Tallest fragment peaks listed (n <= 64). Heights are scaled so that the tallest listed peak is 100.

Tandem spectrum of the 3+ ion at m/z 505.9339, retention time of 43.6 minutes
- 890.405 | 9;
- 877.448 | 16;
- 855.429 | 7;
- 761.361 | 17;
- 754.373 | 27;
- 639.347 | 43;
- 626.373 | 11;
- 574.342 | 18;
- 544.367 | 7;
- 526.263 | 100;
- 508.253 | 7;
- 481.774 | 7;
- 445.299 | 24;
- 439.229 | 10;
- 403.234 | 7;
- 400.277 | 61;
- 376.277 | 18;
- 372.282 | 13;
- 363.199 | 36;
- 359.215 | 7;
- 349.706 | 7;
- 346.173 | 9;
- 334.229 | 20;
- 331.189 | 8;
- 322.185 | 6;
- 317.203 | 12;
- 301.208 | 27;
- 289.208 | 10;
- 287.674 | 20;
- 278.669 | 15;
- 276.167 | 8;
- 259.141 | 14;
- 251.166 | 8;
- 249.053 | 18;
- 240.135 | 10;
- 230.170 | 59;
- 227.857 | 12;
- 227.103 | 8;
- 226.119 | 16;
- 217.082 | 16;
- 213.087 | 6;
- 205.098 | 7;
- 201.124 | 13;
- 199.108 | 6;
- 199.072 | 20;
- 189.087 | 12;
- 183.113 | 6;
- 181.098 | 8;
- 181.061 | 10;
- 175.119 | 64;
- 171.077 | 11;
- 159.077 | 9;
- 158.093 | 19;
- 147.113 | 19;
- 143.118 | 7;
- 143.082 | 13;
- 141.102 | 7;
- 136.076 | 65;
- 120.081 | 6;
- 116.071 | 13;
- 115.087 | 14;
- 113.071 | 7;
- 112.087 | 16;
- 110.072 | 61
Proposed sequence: SK(+229.16)ESTDIYSTR
Match confidence: secure
Runners-up: none
Modifications: a TMT 6/10/11-plex tag on K2; Formula: C61[13C]4H107N16[15N]O24; Calculated monoisotopic mass: 1514.7779 Da; Precursor mass error: +1.3 ppm; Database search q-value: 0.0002; Residues whose order the peaks leave open: S1-K2
Interpreted peaks:
112.087  immonium R-NH3
136.076  immonium Y
158.093  y1-NH3
171.077  internal-ST-H2O
175.119  y1
189.087  internal-ST
199.072  internal-ES-H2O
217.082  internal-ES
230.170  intact tag
259.141  y2-NH3
276.167  y2
278.669  b3-H2O²⁺
287.674  b3²⁺
322.185  b4-H2O²⁺
331.189  b4²⁺
346.173  y3-NH3
363.199  y3
439.229  b6²⁺
445.299  b2
508.253  y4-H2O
526.263  y4
574.342  b3
639.347  y5
754.373  y6
855.429  y7
877.448  b6

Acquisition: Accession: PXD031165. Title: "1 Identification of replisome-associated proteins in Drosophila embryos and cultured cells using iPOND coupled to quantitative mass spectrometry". The sample derives from Drosophila melanogaster. The protease used was trypsin. Which fragmentation method? HCD.